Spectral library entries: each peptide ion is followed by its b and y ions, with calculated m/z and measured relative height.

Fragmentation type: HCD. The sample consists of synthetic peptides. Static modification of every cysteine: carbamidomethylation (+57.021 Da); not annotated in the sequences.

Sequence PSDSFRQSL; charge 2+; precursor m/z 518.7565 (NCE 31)
132.102   7% [y1]
185.092   13% [b2]
300.119   6% [b3]
409.693   6% [b7^2+]
503.294   5% [y4]
650.362   5% [y5]
737.394   27% [y6]
818.379   5% [b7]
852.421   54% [y7]
939.453   100% [y8]

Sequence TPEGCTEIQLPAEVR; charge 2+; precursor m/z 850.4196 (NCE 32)
175.119   14% [y1]
199.108   30% [b2]
274.187   28% [y2]
328.150   15% [b3]
385.172   10% [b4]
403.230   4% [y3]
474.267   4% [y4]
545.202   10% [b5]
571.320   100% [y5]
646.250   5% [b6]
684.404   39% [y6]
775.293   12% [b7]
799.896   29% [y14^2+]
812.462   51% [y7]
888.377   8% [b8]
925.547   37% [y8]
1016.435   7% [b9]
1054.589   27% [y9]
1129.519   5% [b10]
1155.637   34% [y10]
1297.609   1% [b12]
1315.667   13% [y11]
1372.689   35% [y12]
1501.732   18% [y13]

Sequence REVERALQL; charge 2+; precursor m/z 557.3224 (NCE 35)
132.102   22% [y1]
257.635   2% [b4^2+]
260.160   33% [y2]
286.151   24% [b2]
335.685   74% [b5^2+]
371.204   33% [b6^2+]
373.245   4% [y3]
385.219   24% [b3]
427.746   61% [b7^2+]
491.775   100% [b8^2+]
514.262   61% [b4]
600.383   44% [y5]
670.363   6% [b5]
729.425   19% [y6]
828.494   65% [y7]
854.484   7% [b7]
957.536   69% [y8]

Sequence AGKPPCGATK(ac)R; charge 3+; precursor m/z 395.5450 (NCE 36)
129.066   7% [b2]
175.119   40% [y1]
257.161   2% [b3]
345.224   11% [y2]
354.214   16% [b4]
367.684   7% [y6^2+]
416.211   69% [y7^2+]
446.272   36% [y3]
464.737   100% [y8^2+]
517.309   18% [y4]
574.331   71% [y5]
734.361   44% [y6]
831.414   63% [y7]
928.467   14% [y8]

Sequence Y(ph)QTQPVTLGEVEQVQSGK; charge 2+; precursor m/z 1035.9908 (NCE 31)
204.134   5% [y2]
291.166   14% [y3]
372.096   83% [b2]
419.225   15% [y4]
473.143   20% [b3]
518.293   13% [y5]
646.352   14% [y6]
735.894   12% [y14^2+]
775.394   19% [y7]
874.463   15% [y8]
1003.505   6% [y9]
1060.527   55% [y10]
1173.611   26% [y11]
1274.659   49% [y12]
1470.780   100% [y14]

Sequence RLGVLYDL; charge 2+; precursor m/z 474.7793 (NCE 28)
132.102   44% [y1]
247.129   49% [y2]
270.192   2% [b2]
327.214   2% [b3]
410.192   5% [y3]
426.282   29% [b4]
539.366   92% [b5]
702.430   66% [b6]
817.457   100% [b7]

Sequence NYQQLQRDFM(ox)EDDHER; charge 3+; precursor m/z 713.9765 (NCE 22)
747.307   25% [y11^2+]
803.849   25% [y12^2+]
867.879   50% [y13^2+]
931.908   100% [y14^2+]

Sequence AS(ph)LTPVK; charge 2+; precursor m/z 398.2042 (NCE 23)
147.113   38% [y1]
222.644   1% [y4^2+]
239.043   19% [b2]
246.181   4% [y2]
279.186   3% [y5^2+]
343.234   100% [y3]
444.282   72% [y4]
453.174   5% [b4]
557.366   42% [y5]
649.296   1% [b6]
724.364   27% [y6]

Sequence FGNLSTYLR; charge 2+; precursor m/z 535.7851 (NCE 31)
175.119   8% [y1]
205.097   18% [b2]
288.203   4% [y2]
319.140   41% [b3]
432.224   3% [b4]
451.266   8% [y3]
552.314   27% [y4]
639.346   100% [y5]
752.430   29% [y6]
866.473   22% [y7]
923.495   35% [y8]

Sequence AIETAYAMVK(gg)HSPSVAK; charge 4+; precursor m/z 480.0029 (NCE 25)
147.113   8% [y1]
185.128   26% [b2]
218.150   6% [y2]
251.155   2% [y5^2+]
314.171   2% [b3]
363.201   4% [y7^2+]
399.885   5% [y10^3+]
415.219   3% [b4]
423.564   4% [y11^3+]
477.919   14% [y12^3+]
484.270   17% [y8^2+]
486.256   6% [b5]
501.303   9% [y5]
501.598   6% [y13^3+]
533.804   24% [y9^2+]
535.280   11% [y14^3+]
567.287   2% [b15^3+]
578.294   7% [y15^3+]
588.335   9% [y6]
599.324   60% [y10^2+]
634.843   100% [y11^2+]
649.319   4% [b6]
716.374   63% [y12^2+]
720.356   4% [b7]
725.394   10% [y7]
751.893   44% [y13^2+]
802.417   17% [y14^2+]
866.938   2% [y15^2+]

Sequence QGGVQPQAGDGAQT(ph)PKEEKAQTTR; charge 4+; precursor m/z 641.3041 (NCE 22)
186.087   1% [b2]
342.177   7% [b4]
470.236   19% [b5]
542.261   4% [y14^3+]
594.323   1% [y10^2+]
599.611   8% [y16^3+]
623.290   11% [y17^3+]
665.976   2% [y18^3+]
695.347   4% [b7]
698.327   100% [y19^3+]
729.334   1% [b21^3+]
741.013   6% [y20^3+]
793.043   1% [y22^3+]
812.888   8% [y14^2+]
870.402   5% [y15^2+]
898.912   28% [y16^2+]
934.431   25% [y17^2+]
1046.987   1% [y19^2+]